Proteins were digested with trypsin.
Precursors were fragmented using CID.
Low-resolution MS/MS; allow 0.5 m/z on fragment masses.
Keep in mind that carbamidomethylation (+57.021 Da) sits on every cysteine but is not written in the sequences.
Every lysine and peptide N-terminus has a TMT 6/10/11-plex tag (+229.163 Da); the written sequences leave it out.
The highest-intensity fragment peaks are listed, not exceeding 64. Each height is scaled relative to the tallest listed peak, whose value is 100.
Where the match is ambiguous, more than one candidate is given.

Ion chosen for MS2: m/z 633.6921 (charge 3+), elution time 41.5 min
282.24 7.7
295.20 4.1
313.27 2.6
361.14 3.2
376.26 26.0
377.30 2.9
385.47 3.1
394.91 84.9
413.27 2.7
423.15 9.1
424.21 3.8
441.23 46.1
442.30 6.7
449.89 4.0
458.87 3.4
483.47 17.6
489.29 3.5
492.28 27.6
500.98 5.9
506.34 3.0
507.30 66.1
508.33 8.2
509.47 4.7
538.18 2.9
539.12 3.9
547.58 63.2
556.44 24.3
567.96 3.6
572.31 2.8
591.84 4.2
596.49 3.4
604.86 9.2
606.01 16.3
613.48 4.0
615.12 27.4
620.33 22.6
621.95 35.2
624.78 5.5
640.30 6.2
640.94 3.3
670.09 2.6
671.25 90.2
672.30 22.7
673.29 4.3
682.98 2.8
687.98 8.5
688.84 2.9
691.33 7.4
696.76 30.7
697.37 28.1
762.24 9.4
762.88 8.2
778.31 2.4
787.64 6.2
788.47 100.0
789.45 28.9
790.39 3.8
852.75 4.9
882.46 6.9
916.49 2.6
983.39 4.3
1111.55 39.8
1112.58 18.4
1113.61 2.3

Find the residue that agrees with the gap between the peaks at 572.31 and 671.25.
The gap amounts to 98.94; the matching residue is valine (V) at residue mass 99.07.

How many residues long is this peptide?
Number of residues: 13.

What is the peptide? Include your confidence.
MPNVPNTQPAIMK
Posterior probability: 99%

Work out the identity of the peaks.
361.14 (b1) | 376.26 (y1) | 377.30 (y1 isotope) | 394.91 (y5^2) | 458.87 (y6^2) | 483.47 (b7-18^2) | 489.29 (y2-18) | 492.28 (b7^2) | 507.30 (y2) | 508.33 (y2 isotope) | 547.58 (b8-18^2) | 556.44 (b8^2) | 572.31 (b3) | 604.86 (b9^2) | 606.01 (y9-18^2) | 615.12 (y9^2) | 620.33 (y3) | 640.30 (b10^2) | 671.25 (b4) | 672.30 (b4 isotope) | 687.98 (b11-18^2) | 691.33 (y4) | 696.76 (b11^2) | 762.24 (b12^2) | 788.47 (y5) | 789.45 (y5 isotope) | 882.46 (b6) | 916.49 (y6) | 1111.55 (b8) | 1112.58 (b8 isotope)

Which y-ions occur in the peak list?
y1, y2, y3, y4, y5, y6 and y9.

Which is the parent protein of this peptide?
Secretory carrier-associated membrane protein 1 (SCAMP1, O15126), residues 53 to 65.